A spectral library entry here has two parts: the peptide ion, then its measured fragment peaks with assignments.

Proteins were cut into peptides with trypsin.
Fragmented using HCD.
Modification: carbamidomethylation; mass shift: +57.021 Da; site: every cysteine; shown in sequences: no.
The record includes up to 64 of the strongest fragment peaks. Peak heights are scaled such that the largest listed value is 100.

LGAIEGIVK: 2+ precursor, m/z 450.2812
141.10: 4.5%, 143.12: 81.4% [a2], 147.11: 17.7% [y1], 156.08: 13.3%, 157.13: 6.3% [int AI-CO],
169.10: 2.6%, 171.11: 74.6% [b2], 173.13: 3.7%, 175.12: 16.7%, 183.11: 3.0%,
185.13: 5.2% [int AI], 185.16: 5.3%, 187.11: 24.9%, 187.14: 3.0%, 197.13: 5.2%,
201.12: 20.7%, 207.11: 3.0%, 215.10: 3.0%, 219.11: 3.2%, 226.12: 5.2%,
227.11: 4.1%, 229.12: 4.4%, 242.15: 27.5% [b3], 243.13: 2.9%, 246.18: 21.8% [y2],
248.17: 2.6%, 255.14: 32.8%, 272.12: 3.8%, 272.17: 25.5%, 279.16: 2.9%,
280.13: 3.2%, 283.11: 4.6%, 286.14: 41.0%, 294.15: 2.8%, 300.16: 16.7% [int IEG],
301.13: 2.7%, 308.83: 2.7%, 343.16: 4.6%, 345.22: 4.6%, 364.02: 4.1%,
371.19: 10.4% [int GAIE], 372.23: 20.4%, 385.25: 6.1%, 416.29: 16.1% [y4], 428.21: 11.8%,
441.24: 2.8%, 456.29: 19.3%, 460.25: 9.3%, 479.22: 3.3%, 506.63: 3.1%,
513.31: 100.0%, 513.39: 4.2%, 541.30: 4.9% [b6], 545.33: 34.4% [y5], 559.32: 12.7%,
576.25: 2.9%, 612.38: 31.7%, 658.41: 29.1% [y6], 667.40: 5.2%, 673.38: 5.6%,
727.41: 66.4%, 729.45: 30.3% [y7], 786.47: 90.0% [y8], 842.91: 3.2%
Match probability: 99%

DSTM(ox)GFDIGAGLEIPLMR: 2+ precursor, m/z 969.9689
175.12: 13.9% [y1], 205.06: 2.4% [int M(ox)G], 215.14: 1.5%, 231.08: 2.8% [int TM(ox)-H2O], 249.09: 2.6% [int TM(ox)],
268.09: 5.9%, 271.17: 1.5%, 286.10: 8.4% [b3-H2O], 288.10: 1.3%, 289.13: 1.5% [y2-NH3],
304.11: 2.0% [b3], 306.12: 1.4%, 306.16: 1.5% [y2], 327.20: 1.3%, 341.15: 1.5%,
343.61: 1.8%, 352.13: 2.7% [int M(ox)GF], 362.54: 1.2%, 370.71: 1.3%, 403.16: 1.7%,
415.13: 1.8%, 421.55: 1.3%, 433.14: 7.2% [b4-H2O], 451.15: 2.6% [b4], 467.16: 11.5% [int M(ox)GFD],
471.24: 1.4%, 499.27: 8.5% [y4-NH3], 508.17: 5.2% [b5], 516.22: 1.7%, 516.24: 1.6%,
516.30: 76.3% [y4], 532.20: 1.5%, 541.30: 2.2%, 550.20: 5.6%, 568.21: 7.6%,
619.22: 5.2%, 629.38: 24.8% [y5], 637.23: 6.1% [b6-H2O], 655.24: 2.5% [b6], 706.27: 2.9% [b7-CH4SO],
734.25: 1.8%, 752.25: 5.1% [b7-H2O], 758.42: 12.8% [y6], 770.26: 5.0% [b7], 801.38: 2.0%,
847.33: 1.9%, 865.33: 4.8% [b8-H2O], 871.51: 6.4% [y7], 873.42: 1.8%, 883.36: 2.6% [b8],
928.53: 33.8% [y8], 937.96: 1.7%, 950.47: 2.0%, 999.56: 15.8% [y9], 1050.45: 2.1%,
1056.59: 100.0% [y10], 1065.52: 1.8%, 1169.67: 23.5% [y11], 1271.57: 2.2%, 1284.70: 36.2% [y12],
1431.78: 9.6% [y13], 1432.76: 5.4%, 1471.75: 2.1% [y14-NH3], 1488.78: 20.9% [y14]
Match probability: 99%

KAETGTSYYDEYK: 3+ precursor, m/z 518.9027
147.11: 10.3% [y1], 149.04: 8.8%, 159.08: 6.3%, 167.06: 23.8%, 187.07: 3.7%,
200.14: 2.2% [b2], 215.14: 14.4%, 223.06: 4.2%, 223.11: 11.2%, 225.04: 3.4%,
239.09: 8.5%, 243.13: 8.2%, 245.08: 4.5%, 251.10: 4.6%, 262.14: 3.5%,
263.14: 2.8%, 271.65: 4.2%, 279.10: 8.0%, 281.05: 7.4%, 283.03: 2.4%,
292.17: 2.3% [y2-H2O], 299.06: 100.0%, 299.14: 3.7%, 306.65: 2.4%, 310.18: 21.8% [y2],
344.98: 17.0%, 359.03: 14.7%, 390.16: 3.8%, 404.25: 4.4%, 408.14: 10.8% [int YDE],
412.22: 2.2% [b4-H2O], 415.04: 23.6%, 421.21: 7.9% [y3-H2O], 430.23: 2.1% [b4], 439.22: 5.1% [y3],
487.25: 5.1% [b5], 543.21: 2.2%, 551.29: 1.4%, 554.24: 21.9% [y4], 570.29: 9.0% [b6-H2O],
571.21: 1.8%, 577.32: 2.8%, 588.30: 5.0% [b6], 627.84: 5.5%, 628.35: 6.1%,
639.31: 6.0%, 652.33: 6.2%, 657.32: 10.3% [b7-H2O], 675.33: 10.1% [b7], 676.34: 3.1%,
684.38: 2.6%, 717.31: 35.4% [y5], 731.39: 9.5%, 777.39: 2.9%, 795.39: 18.7%,
820.38: 3.0% [b8-H2O], 838.39: 2.5% [b8], 860.43: 6.7%, 880.36: 8.9% [y6], 882.39: 2.3%,
888.51: 1.4%, 906.42: 2.5%, 924.43: 9.9%, 967.40: 4.5% [y7]
Match probability: 99%